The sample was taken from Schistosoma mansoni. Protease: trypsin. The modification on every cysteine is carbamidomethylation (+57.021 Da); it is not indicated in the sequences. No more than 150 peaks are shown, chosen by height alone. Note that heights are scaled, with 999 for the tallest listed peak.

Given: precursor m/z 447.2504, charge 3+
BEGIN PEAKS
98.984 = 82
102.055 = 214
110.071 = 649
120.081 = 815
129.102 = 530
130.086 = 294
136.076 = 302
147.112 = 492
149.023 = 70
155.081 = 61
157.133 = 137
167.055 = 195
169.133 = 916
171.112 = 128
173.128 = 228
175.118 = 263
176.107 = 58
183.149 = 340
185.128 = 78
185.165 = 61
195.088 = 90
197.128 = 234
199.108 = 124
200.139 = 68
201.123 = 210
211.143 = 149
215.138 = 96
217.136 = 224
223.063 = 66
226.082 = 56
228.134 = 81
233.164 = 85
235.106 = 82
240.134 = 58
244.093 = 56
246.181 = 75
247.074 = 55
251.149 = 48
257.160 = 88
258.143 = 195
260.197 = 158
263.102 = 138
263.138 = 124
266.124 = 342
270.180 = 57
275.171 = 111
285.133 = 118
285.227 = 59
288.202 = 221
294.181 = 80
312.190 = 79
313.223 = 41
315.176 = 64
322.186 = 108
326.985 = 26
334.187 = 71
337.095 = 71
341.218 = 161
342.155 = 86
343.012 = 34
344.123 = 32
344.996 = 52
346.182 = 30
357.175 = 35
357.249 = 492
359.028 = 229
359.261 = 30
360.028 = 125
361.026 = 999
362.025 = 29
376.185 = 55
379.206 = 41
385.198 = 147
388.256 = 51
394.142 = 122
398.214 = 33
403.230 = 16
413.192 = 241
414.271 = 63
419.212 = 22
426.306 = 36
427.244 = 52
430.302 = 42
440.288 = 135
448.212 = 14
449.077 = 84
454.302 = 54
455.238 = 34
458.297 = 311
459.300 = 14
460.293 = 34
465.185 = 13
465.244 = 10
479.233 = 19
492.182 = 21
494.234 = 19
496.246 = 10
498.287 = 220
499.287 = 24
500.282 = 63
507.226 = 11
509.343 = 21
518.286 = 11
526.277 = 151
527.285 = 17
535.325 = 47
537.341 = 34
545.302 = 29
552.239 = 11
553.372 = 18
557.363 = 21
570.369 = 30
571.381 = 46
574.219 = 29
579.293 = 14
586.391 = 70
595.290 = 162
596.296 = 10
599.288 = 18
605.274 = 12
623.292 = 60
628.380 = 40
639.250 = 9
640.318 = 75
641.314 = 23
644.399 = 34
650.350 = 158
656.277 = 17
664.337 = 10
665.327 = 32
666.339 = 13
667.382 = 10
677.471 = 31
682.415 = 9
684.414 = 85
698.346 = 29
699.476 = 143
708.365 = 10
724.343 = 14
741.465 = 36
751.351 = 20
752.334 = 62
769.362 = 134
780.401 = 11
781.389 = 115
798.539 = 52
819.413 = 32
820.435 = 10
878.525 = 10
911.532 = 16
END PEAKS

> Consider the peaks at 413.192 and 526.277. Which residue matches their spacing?
The two peaks differ by 113.085; this matches leucine or isoleucine (L/I), residue mass 113.084.

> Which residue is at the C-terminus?
K, lysine.

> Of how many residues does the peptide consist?
It contains 12 residues.

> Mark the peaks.
m/z 147.112: y1 +K
m/z 260.197: y2 +I
m/z 357.249: y3 +P
m/z 458.297: y4 +T
m/z 571.381: y5 +I
m/z 266.124: b3 +AGH
m/z 413.192: b4 +F
m/z 526.277: b5 +I
m/z 640.318: b6 +N
m/z 769.362: b7 +E
m/z 129.102: y1-H2O
m/z 130.086: y1-NH3
m/z 440.288: y4-H2O
m/z 553.372: y5-H2O
m/z 682.415: y6-H2O
m/z 623.292: b6-NH3
m/z 751.351: b7-H2O
m/z 752.334: b7-NH3
m/z 385.198: a4
m/z 294.181: int(ITP-H2O)
m/z 312.190: int(ITP)
m/z 342.155: int(GHF)
m/z 357.175: int(INE)
m/z 455.238: int(GHFI)
m/z 102.055: immonium E
m/z 110.071: immonium H
m/z 120.081: immonium F
m/z 459.300: y4 M+1
m/z 527.285: b5 M+1

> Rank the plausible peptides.
AGHFINEITPIK
Conf.: firm, 99%

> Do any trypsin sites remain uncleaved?
Count: 0.

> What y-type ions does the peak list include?
y1, y2, y3, y4 and y5.

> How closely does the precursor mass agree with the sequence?
Against the calculated m/z of 447.2505, the error is -0.2 ppm.